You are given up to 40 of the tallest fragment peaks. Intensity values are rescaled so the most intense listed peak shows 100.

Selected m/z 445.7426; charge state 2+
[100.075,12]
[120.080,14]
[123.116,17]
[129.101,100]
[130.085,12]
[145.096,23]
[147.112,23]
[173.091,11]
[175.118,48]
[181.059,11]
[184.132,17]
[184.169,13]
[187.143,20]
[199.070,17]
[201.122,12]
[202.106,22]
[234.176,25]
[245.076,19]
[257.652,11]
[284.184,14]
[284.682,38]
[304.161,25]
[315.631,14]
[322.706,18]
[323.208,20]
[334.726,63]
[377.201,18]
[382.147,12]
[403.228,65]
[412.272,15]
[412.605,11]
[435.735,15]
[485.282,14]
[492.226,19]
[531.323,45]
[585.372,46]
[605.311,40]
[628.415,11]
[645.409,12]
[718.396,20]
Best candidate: ATIIDTEK (99%)
Mods: none
Chemical formula: C38H67N9O15
Error: -5.6 ppm
Matched intensity: 28%
Cleavages seen: 5 of 7
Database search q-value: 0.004
Protein's organism: Flavobacterium johnsoniae
Matched peaks:
y1-H2O 129.10
y1-NH3 130.09
a2 145.10
y1 147.11
b2 173.09
y3 377.20
y4 492.23
y5 605.31
y6 718.40

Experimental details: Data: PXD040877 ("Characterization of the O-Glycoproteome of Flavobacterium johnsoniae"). The sample comes from Flavobacterium johnsoniae UW101. Experimental condition: strain: UW101; material: soluble fraction; extract: SDS-PAGE gel bands, trypsin digest. Proteins were cut into peptides with trypsin. The mass spectrometer used for acquisition was Orbitrap Fusion Lumos.